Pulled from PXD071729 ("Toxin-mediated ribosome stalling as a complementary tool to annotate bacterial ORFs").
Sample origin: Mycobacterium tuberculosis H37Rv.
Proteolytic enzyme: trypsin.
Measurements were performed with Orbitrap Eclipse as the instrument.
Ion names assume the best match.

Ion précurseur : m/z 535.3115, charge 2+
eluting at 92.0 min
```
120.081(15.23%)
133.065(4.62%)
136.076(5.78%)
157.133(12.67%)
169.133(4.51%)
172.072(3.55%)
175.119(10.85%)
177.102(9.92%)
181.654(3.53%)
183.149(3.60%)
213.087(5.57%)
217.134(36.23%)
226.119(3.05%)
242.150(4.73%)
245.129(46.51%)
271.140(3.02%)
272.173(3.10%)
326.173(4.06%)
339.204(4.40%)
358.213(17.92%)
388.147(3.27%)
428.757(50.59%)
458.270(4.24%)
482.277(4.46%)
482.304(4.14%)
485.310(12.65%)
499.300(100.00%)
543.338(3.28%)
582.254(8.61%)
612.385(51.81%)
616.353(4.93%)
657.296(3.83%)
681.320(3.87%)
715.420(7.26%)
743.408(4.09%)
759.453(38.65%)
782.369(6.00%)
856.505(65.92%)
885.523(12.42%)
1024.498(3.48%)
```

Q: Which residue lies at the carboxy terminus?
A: R (arginine).

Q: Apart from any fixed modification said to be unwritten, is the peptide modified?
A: No.

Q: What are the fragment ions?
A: 120.081 (immonium F) | 175.119 (y(1)) | 217.134 (internal PF-CO) | 245.129 (internal PF) | 358.213 (internal PFL) | 428.757 (y(7)²⁺) | 482.277 (y(4)-NH3) | 499.300 (y(4)) | 612.385 (y(5)) | 759.453 (y(6)) | 856.505 (y(7))

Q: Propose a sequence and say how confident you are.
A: GGVPFLPLNR
Reliability: 0.99
Other candidates: n/a
Likely co-fragmented peptide: AIGLVMPQLK, charge 2, m/z 535.33; its peaks: 242.150 (b(3)) | 485.310 (y(4)) | 616.353 (y(5)) | 715.420 (y(6)) | 885.523 (y(8))